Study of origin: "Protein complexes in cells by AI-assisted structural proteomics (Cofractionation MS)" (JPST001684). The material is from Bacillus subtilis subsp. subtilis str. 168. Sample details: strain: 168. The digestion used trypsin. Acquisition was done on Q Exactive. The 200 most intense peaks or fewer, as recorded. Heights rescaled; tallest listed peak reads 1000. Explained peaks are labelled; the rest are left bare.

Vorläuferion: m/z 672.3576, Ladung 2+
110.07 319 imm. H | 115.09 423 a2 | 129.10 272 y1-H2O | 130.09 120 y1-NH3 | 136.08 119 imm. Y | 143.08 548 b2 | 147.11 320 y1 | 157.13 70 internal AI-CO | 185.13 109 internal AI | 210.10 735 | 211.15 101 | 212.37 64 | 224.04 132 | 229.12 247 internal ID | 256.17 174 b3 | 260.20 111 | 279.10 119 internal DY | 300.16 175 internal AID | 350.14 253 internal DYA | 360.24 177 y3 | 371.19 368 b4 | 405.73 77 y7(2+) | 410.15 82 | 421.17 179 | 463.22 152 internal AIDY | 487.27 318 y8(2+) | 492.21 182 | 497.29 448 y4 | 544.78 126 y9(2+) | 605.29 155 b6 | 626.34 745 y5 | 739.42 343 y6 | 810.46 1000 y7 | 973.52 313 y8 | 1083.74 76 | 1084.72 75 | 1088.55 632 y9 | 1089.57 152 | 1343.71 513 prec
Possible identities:
1) AAIDYAIEHGRK	confident
PTMs: none; Chemical formula: C59H94N18O18; Error: +1.0 ppm; Matched intensity: 82%; Bond coverage: 9 of 11; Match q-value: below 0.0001; Order not fixed by the main ion series: G10-R11